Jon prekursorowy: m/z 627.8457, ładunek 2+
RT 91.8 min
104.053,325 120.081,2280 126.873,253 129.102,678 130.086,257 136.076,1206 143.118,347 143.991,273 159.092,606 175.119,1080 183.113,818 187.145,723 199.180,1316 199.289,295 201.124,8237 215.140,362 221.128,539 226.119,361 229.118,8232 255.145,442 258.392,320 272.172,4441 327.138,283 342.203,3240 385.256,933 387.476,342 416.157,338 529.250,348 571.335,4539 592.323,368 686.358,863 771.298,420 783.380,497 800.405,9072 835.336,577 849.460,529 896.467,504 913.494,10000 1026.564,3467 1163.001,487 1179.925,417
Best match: DLLLNDWLPR (99%)
Chemical formula: C58H91N15O16
Calculated monoisotopic mass: 1253.6768 Da
Intensity explained: 80%
Bonds covered: 8 of 9
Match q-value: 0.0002
Precursor neutral mass: 1253.677 Da
Order not shown by the fragments: D1-L2
Fragment assignments: 175.119 -> y1+; 272.172 -> y2+; 385.256 -> y3+; 571.335 -> y4+; 686.358 -> y5+; 800.405 -> y6+; 913.494 -> y7+; 1026.564 -> y8+; 229.118 -> b2+; 342.203 -> b3+; 255.145 -> y2-NH3+; 783.380 -> y6-NH3+; 896.467 -> y7-NH3+; 201.124 -> a2+; 416.157 -> NDW internal; 159.092 -> W immonium

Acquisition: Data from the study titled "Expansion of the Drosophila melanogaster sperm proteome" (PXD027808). In terms of species, the sample is from Drosophila melanogaster. Sample details: strain: w1118; material: sperm from seminal vesicles; time: 7 days old; medium: cornmeal medium. The proteins were cleaved with trypsin. MS used: Q Exactive.